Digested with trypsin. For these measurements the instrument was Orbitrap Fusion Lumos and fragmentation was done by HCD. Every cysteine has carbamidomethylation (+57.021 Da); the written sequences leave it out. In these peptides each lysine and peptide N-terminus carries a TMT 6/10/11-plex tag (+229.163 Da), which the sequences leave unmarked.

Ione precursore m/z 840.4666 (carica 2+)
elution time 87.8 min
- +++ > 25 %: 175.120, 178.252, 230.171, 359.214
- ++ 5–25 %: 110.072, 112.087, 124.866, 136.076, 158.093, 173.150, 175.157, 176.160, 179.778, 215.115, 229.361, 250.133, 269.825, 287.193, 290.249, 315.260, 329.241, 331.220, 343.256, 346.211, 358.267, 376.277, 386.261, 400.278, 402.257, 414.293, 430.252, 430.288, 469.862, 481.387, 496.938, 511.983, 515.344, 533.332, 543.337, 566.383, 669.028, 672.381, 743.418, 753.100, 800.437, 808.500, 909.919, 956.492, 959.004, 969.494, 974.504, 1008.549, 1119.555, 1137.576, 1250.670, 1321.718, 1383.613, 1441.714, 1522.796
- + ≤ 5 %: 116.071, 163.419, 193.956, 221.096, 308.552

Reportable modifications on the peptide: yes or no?
No modification to report.

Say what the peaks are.
175.120	y1 +R
1008.549	y10
1321.718	y13 +ALE
359.214	b1 +E
430.252	b2 +A
543.337	b3 +L
672.381	b4 +E
743.418	b5 +A
800.437	b6 +G
974.504	b8 +SS
1137.576	b9 +Y
158.093	y1-NH3
215.115	y2-NH3
956.492	b8-H2O
1119.555	b9-H2O
331.220	a1
402.257	a2
515.344	a3
112.087	Imm-R-NH3
136.076	Imm-Y
230.171	tag ion

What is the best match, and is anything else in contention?
EALEAGSSYLVVGR
Reliability: 99%

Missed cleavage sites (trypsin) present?
Zero missed sites.